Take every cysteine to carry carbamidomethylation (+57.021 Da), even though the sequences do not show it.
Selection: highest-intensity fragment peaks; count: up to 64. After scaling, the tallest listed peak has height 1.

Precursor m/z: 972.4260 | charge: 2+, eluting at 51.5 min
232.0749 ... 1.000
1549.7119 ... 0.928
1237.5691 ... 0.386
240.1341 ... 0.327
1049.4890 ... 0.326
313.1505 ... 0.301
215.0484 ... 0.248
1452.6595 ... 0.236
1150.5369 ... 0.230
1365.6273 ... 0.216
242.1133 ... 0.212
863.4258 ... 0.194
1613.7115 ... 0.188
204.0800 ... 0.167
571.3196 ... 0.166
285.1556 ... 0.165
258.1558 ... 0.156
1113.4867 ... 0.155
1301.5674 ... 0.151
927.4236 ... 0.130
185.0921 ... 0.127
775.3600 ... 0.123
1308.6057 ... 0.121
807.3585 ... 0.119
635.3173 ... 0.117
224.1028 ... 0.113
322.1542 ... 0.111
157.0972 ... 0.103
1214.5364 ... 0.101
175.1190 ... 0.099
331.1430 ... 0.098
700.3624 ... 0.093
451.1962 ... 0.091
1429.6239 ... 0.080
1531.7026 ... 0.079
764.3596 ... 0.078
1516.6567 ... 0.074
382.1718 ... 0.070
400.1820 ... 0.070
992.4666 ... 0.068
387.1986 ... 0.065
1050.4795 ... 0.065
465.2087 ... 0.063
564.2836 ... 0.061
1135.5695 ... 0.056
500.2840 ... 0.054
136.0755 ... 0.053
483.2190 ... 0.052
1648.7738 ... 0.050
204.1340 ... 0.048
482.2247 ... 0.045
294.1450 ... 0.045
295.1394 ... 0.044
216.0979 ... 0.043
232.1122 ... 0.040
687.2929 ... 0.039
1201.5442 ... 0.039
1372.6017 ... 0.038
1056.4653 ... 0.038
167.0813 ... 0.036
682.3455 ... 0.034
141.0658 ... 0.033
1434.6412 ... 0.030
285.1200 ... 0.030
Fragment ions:
imm. Y: 136.08
y1: 175.12
a2: 204.08
internal SGA: 216.10
internal PSG-H2O: 224.10
b2: 232.07
internal PSG: 242.11
y2-CH4SO: 258.16
internal PSGA: 313.15
y2: 322.15
b3: 331.14
y3-CH4SO: 387.20
internal PSGAS: 400.18
y3: 451.20
y4-CH4SO: 500.28
y4: 564.28
y5-CH4SO: 571.32
y5: 635.32
y6-CH4SO: 700.36
y6: 764.36
y15-CH4SO++: 775.36
y15++: 807.36
y7-CH4SO: 863.43
y7: 927.42
y8-CH4SO: 992.47
y9-CH4SO: 1049.49
y8: 1056.47
y9: 1113.49
y10-CH4SO: 1150.54
y10: 1214.54
y11-CH4SO: 1237.57
y11: 1301.57
y12-CH4SO: 1308.61
y13-CH4SO: 1365.63
y12: 1372.60
y13: 1429.62
y14-CH4SO: 1452.66
y14: 1516.66
y15-CH4SO: 1549.71
y15: 1613.71
y16-CH4SO: 1648.77
Best match: ACVPSGASTGEYEALEM[Oxidation]R, 99%
Modifications: oxidation on M17 | Chemical formula: C79H126N22O31S2 | Precursor error: -1.4 ppm | Cleavages seen: 16 of 17 | Neutral mass: 1942.837 Da | Order not shown by the fragments: A1-C2

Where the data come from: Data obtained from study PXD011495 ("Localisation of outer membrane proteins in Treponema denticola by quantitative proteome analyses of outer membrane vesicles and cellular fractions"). This sample is of Treponema denticola ATCC 35405 origin. Recorded for this sample: strain: ATCC 35405. The peptides come from proteins digested with trypsin. Mass spectrometer used: Q Exactive.